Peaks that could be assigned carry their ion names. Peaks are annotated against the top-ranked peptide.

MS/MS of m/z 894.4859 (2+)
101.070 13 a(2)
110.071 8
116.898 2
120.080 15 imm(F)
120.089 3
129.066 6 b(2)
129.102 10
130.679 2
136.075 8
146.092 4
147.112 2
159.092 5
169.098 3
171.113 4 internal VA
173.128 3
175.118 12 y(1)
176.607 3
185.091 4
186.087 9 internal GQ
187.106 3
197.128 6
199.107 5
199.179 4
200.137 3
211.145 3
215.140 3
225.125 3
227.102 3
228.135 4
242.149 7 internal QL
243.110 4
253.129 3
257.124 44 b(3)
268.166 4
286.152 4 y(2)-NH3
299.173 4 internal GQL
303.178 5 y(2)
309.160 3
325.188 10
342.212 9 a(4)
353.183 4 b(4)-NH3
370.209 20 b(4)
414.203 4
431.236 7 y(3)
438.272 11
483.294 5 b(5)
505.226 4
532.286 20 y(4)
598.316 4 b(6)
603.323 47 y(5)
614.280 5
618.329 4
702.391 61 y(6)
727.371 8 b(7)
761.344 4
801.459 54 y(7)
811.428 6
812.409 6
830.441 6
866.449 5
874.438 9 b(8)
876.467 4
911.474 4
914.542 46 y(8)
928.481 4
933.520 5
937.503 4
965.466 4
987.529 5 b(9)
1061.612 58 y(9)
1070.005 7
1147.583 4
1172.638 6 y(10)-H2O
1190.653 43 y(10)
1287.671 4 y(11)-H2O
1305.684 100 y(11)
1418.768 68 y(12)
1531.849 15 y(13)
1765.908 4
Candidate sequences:
* AGQLLDEFLVVATQQR (prob. 99%)
Mods: none
Chemical formula: C79H130N22O25
Calculated mass: 1786.9577 Da
Explained intensity: 77%
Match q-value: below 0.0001
Protein's organism: Toxoplasma gondii
Precursor neutral mass: 1786.957 Da

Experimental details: The analysed material came from Toxoplasma gondii ME49. Sample conditions: strain: ME49; extract: in-gel tryptic digest. Proteins were digested with trypsin. Spectrometer: Orbitrap Eclipse.